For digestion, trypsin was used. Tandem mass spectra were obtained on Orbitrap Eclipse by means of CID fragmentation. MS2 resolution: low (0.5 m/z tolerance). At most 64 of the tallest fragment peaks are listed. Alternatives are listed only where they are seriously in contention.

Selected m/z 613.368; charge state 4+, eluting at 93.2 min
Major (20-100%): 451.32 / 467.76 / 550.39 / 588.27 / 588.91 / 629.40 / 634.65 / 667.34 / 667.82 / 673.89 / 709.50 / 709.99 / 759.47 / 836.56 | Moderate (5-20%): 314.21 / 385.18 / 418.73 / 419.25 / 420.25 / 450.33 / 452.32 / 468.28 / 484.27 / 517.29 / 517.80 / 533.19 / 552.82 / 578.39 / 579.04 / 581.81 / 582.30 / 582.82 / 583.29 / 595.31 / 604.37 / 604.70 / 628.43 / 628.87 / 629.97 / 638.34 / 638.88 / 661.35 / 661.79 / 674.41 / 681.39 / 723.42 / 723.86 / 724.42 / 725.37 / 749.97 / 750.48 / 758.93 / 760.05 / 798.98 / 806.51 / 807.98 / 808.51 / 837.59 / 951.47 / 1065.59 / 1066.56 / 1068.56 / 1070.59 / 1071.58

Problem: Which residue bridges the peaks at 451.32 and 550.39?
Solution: A gap of 99.07 fits valine (V), residue mass 99.07.

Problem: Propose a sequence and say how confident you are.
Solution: [+304.2071]-FTAVLPAGTLAAVPTDAVK[+304.2071] (99%)

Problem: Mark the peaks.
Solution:
451.32	y1
517.29	y7++
550.39	y2
552.82	y8++
581.81	b9++
588.27	y9++
604.37	y3-NH3
629.40	b10-H2O++
638.34	b10++
673.89	b11++
709.50	b12++
723.42	b4
723.86	y12++
749.97	b13-H2O++
758.93	b13++
807.98	y14++ or b14++
836.56	b5

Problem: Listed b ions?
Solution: b4, b5, b9, b10, b11, b12 and b13.

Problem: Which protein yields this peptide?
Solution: Uncharacterized protein (KY5_0160c, A0A291Q100), residues 46 to 64.

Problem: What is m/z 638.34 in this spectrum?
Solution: The peak at m/z 638.34 is the ion b10++, which here means the first 10 residues (FTAVLPAGTL), charge 2+.

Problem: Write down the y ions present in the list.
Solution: y1, y2, y7, y8, y9 and y12.